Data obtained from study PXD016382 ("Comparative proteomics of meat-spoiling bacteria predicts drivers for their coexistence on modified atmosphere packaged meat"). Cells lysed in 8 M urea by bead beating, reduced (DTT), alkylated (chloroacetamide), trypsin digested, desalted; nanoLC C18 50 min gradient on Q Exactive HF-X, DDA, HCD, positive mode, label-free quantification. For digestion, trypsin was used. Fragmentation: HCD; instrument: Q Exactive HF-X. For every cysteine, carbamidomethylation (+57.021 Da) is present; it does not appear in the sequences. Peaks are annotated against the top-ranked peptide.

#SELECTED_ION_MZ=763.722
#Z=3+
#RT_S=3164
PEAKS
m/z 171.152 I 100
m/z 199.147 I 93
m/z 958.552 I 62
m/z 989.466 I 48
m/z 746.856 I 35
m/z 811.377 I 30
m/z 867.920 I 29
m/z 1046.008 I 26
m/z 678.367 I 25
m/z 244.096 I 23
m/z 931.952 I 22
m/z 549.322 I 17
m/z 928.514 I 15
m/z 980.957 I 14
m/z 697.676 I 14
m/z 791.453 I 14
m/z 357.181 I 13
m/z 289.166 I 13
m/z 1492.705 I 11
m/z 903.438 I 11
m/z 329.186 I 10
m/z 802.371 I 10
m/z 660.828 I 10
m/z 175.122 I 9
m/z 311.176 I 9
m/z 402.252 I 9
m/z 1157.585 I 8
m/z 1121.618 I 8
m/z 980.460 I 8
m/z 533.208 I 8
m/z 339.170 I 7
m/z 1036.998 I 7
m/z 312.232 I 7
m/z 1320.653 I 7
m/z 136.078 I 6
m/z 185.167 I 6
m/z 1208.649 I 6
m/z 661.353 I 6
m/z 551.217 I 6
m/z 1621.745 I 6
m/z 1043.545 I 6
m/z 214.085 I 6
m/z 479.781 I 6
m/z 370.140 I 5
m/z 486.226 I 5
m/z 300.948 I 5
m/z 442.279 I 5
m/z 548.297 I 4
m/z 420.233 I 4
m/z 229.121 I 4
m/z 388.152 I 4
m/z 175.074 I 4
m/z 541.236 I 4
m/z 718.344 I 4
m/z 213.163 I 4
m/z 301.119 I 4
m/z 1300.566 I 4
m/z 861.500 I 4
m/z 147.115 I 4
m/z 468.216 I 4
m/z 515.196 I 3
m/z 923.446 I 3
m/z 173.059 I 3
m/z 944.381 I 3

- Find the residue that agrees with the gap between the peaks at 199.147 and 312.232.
  Gap: 113.085 | Match: leucine or isoleucine (L/I) | Residue mass: 113.084

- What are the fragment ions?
  175.122 = y1, 289.166 = y2, 402.252 = y3, 549.322 = y4, 678.367 = y5, 791.453 = y6, 928.514 = y7, 1043.545 = y8, 1157.585 = y9, 1320.653 = y10, 660.828 = y10++, 718.344 = y11++, 1492.705 = y12, 746.856 = y12++, 1621.745 = y13, 811.377 = y13++, 867.920 = y14++, 903.438 = y15++, 931.952 = y16++, 989.466 = y17++, 1046.008 = y18++, 697.676 = y18+++, 199.147 = b2, 312.232 = b3, 802.371 = y13-H2O++, 923.446 = y16-NH3++, 980.460 = y17-H2O++, 980.957 = y17-NH3++, 1036.998 = y18-H2O++, 171.152 = a2, 173.059 = internal-N[+0.9840]G, 185.167 = internal-VL-CO, 213.163 = internal-VL, 229.121 = internal-LN[+0.9840], 244.096 = internal-N[+0.9840]GA, 357.181 = internal-LN[+0.9840]GA, 136.078 = imm Y

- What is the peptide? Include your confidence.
  1. VVLN[+0.9840]GALEGDYNDHIEFINR (confident, 99%)